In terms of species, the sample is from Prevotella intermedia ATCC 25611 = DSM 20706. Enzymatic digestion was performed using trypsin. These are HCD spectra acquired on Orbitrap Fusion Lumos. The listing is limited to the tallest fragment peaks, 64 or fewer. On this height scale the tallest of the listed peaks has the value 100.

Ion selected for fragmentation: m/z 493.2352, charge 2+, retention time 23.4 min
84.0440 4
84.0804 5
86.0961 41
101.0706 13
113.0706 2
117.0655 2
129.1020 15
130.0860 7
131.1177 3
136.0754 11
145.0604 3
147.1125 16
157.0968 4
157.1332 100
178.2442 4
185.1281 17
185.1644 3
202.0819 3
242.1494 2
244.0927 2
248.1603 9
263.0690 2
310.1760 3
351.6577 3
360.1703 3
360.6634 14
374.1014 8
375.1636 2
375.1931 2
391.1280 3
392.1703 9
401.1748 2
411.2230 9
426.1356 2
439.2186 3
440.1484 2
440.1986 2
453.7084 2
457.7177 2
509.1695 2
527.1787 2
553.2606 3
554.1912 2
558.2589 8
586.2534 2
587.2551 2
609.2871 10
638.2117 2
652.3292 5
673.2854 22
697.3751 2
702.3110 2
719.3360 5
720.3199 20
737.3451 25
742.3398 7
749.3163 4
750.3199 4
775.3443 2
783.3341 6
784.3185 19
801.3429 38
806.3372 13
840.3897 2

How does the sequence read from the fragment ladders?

The precursor at m/z 493.2352, charge 2+, has a neutral mass of 984.456 Da.

y series (read from the C-terminus; start 19.018, water plus a proton):
y1 147.1125: +128.0947 = K
y2 248.1603: +101.0478 = T
y3 411.2230: +163.0627 = Y
y4 558.2589: +147.0359 = M(+15.99)
y5 673.2854: +115.0265 = D
y6 801.3429: +128.0575 = Q
Delta mass, final y ion to intact peptide (MH+): 184.12 = possibly A + L/I

Partial sequence: (184.12 Da)QDM(+15.99)YTK.

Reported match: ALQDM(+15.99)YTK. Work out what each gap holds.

184.12 Da is AL, whose residues add up to 184.121.
Whole peptide: calculated 984.459 Da, measured 984.456.

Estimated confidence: confident
Peak annotations: Imm-Q-NH3 at 84.0440, Imm-K-NH3 at 84.0804, Imm-L/I at 86.0961, Imm-Q at 101.0706, y1-H2O at 129.1020, y1-NH3 at 130.0860, Imm-Y at 136.0754, y1 at 147.1125, a2 at 157.1332, b2 at 185.1281, internal-LQ at 242.1494, internal-QD at 244.0927, y2 at 248.1603, internal-DM(+15.99) at 263.0690, internal-QDM(+15.99) at 391.1280, y6-H2O^2 at 392.1703, y6^2 at 401.1748, y3 at 411.2230, internal-DM(+15.99)Y at 426.1356, y7^2 at 457.7177, internal-DM(+15.99)YT at 527.1787, internal-QDM(+15.99)Y at 554.1912, y4 at 558.2589, y5-CH4SO at 609.2871, y5 at 673.2854, y6-CH4SO at 737.3451, y6-H2O at 783.3341, y6-NH3 at 784.3185, y6 at 801.3429